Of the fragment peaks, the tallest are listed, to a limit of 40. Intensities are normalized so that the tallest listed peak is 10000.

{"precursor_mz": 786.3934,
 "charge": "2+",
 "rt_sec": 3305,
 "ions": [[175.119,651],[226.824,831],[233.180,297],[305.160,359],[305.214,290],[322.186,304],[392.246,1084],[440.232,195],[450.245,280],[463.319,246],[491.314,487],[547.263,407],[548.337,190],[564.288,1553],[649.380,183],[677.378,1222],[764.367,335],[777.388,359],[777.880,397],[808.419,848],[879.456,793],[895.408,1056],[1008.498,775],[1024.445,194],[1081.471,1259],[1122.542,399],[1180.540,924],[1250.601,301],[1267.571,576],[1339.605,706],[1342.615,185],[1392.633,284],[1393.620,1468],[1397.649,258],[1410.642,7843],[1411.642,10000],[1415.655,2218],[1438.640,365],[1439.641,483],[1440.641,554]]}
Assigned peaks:
mz,ion
175.119,y1
322.186,y2
450.245,y3
564.288,y4
764.367,y6
895.408,y7
1024.445,y8
1081.471,y9
1180.540,y10
392.246,b1
491.314,b2
548.337,b3
677.378,b4
808.419,b5
879.456,b6
1008.498,b7
1122.542,b8
1250.601,b9
305.160,y2-NH3
547.263,y4-NH3
463.319,a2
649.380,a4
777.388,precursor-H2O++
777.880,precursor-NH3++
305.214,tag ion
ID: [TMTpro]-SVGEMAENQFR
Confidence: confident
Formula: C60[13C]7H107N17[15N]2O22S; Share of listed intensity explained: 36%; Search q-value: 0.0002

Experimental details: For digestion, trypsin was used. Source instrument: Orbitrap Fusion Lumos.